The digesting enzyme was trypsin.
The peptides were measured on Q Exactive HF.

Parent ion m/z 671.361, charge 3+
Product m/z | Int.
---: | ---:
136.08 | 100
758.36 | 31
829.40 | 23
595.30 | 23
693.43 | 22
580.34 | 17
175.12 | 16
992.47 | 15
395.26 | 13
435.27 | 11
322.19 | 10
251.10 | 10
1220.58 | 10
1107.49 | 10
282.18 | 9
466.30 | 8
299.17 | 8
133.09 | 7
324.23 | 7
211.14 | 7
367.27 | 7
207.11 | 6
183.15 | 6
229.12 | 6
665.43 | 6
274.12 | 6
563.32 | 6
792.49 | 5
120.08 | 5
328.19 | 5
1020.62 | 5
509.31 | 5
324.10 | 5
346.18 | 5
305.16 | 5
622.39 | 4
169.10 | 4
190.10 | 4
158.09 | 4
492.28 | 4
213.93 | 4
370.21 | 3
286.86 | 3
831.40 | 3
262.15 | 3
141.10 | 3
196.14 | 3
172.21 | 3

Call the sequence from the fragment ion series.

Precursor at m/z 671.361 and 3+, hence neutral mass 2011.061 Da.

From the C-terminus, the y series, with water plus one proton (19.018) as its origin:
y1 175.12: +156.10 = R
y2 322.19: +147.07 = F
y3 435.27: +113.08 = L/I
y4 595.30: +160.03 = C(+57.02)
y5 758.36: +163.06 = Y
y6 829.40: +71.04 = A
y7 992.47: +163.07 = Y
y8 1107.49: +115.02 = D
y9 1220.58: +113.09 = L/I
Gap from the last y ion to MH+: 791.49 = a gap that this step does not resolve

Stepping through the b ions from the N-terminus, beginning from a proton (1.007):
b2 169.10: +168.09 = maybe A + P; order not shown
b3 282.18: +113.08 = L/I
b4 395.26: +113.08 = L/I
b5 466.30: +71.04 = A
b6 580.34: +114.04 = N
b7 693.43: +113.09 = L/I
b8 792.49: +99.06 = V

Partial sequence: <168.09>LLANLVLDYAYC[Carbamidomethyl]LFR. L stands for leucine or isoleucine, which have the same mass.

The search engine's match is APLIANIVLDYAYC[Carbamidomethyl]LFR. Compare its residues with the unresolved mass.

AP accounts for the 168.09 gap (calc. 168.090).
Its calculated mass is 2011.060 Da, and the precursor gives 2011.061.

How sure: firm
Explained peaks: F immonium at 120.08; Y immonium at 136.08; a2 at 141.10; y1-NH3 at 158.09; b2 at 169.10; y1 at 175.12; int(PL-CO) at 183.15; int(PL) at 211.14; int(LD) at 229.12; int(C[Carbamidomethyl]L) at 274.12; b3 at 282.18; int(IAN) at 299.17; y2-NH3 at 305.16; y2 at 322.19; int(YC[Carbamidomethyl]) at 324.10; int(PLI) at 324.23; int(VLD) at 328.19; a4 at 367.27; b4 at 395.26; y3 at 435.27; b5 at 466.30; int(PLIAN) at 509.31; b6-NH3 at 563.32; b6 at 580.34; y4 at 595.30; int(PLIANI) at 622.39; a7 at 665.43; b7 at 693.43; y5 at 758.36; b8 at 792.49; y6 at 829.40; y7 at 992.47; y8 at 1107.49; y9 at 1220.58